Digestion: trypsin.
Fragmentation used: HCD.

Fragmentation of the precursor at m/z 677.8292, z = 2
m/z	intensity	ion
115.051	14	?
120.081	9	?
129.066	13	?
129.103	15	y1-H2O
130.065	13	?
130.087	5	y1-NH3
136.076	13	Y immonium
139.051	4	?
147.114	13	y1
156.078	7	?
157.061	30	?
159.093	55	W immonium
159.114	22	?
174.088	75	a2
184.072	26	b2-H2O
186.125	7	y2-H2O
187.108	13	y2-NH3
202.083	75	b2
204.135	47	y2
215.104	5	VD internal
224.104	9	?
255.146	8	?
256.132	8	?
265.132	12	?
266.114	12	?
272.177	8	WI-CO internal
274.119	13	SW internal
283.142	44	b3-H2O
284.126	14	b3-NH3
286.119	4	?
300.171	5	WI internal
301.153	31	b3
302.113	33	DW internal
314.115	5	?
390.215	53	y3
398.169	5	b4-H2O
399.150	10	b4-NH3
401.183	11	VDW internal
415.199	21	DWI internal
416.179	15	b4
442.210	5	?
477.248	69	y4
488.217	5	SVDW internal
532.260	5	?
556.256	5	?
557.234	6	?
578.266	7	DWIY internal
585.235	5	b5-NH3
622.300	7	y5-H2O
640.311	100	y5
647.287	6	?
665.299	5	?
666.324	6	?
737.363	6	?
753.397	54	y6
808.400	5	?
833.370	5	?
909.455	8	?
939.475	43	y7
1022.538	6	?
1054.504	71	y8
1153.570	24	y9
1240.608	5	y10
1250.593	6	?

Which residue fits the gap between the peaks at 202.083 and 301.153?
Taking the difference yields 99.070, in agreement with valine (V), residue mass 99.068.

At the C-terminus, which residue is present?
K, that is, lysine.

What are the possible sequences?
NSVDWIYSWGK
Confidence: confident
Alternative assignments: n/a

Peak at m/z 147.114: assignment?
m/z 147.114 is labelled y1, which refers to the last residue (K), charge 1+.

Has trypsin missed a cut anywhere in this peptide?
No missed cleavages.

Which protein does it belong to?
MICOS complex subunit MIC12 (MIC12, P38341), residues 95 to 105.

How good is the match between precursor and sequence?
The calculated value is m/z 677.8250, and the resulting error is +6.3 ppm.